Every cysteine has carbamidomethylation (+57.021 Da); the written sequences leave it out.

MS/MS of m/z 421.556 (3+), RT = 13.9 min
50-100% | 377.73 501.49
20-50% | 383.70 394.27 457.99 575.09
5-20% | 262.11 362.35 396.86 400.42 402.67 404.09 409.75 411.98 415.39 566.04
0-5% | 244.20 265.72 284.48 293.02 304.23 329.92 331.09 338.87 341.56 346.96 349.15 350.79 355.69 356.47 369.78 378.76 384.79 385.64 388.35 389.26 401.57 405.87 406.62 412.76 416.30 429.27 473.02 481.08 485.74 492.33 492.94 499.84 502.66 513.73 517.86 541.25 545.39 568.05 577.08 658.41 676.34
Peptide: GGM[Oxidation]SGAQLEIKR (99%)
Molecular formula: C51H91N17O18S
Calculated mass: 1261.6449 Da
Share of listed intensity explained: 53%
Bonds covered: 6 of 11
Protein: Pyruvate:ferredoxin oxidoreductase (nifJ_3, A0A136WEC6)
Position in protein: 1084-1095
Taxon: Anaerotignum neopropionicum
Marked peaks: 262.11: b3 | 349.15: b4 | 383.70: y10³⁺ | 415.39: b9-H2O²⁺ | 429.27: y7²⁺ | 457.99: y8²⁺ | 501.49: y9²⁺ | 545.39: y4 | 566.04: y10-H2O²⁺ | 575.09: y10²⁺ | 658.41: y5

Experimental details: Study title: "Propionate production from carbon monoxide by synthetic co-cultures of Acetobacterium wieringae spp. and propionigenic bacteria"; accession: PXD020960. Organisms in this study: Acetobacterium wieringae and Anaerotignum neopropionicum DSM 3847. The study asks how a synthetic co-culture of the carboxydotrophic acetogen Acetobacterium wieringae strain JM and the propionigenic Anaerotignum neopropionicum converts carbon monoxide into propionate. Co-cultures grown on CO with acetate were sampled for proteomics at the acetogenic phase (day 4) and at later propionigenic phases (days 11 and 15); gel lanes were cut into slices and measured separately. Recorded for this sample: strain: Acetobacterium wieringae strain JM + Anaerotignum neopropionicum DSM 3847; material: cell pellet; treatment: carbon monoxide with 20 mM acetate; medium: basal medium with 1 mM formate, 0.1 g/L yeast extract, 20 mM acetate, CO/N2/CO2 (50:30:20) headspace; time: day 4; extract: SDS lysate, in-gel trypsin digest; fraction: gel slice 1. Digest: trypsin. Instrument used: LTQ Orbitrap. Fragmentation used: CID. The fragment scans are low resolution (about ±0.5 m/z).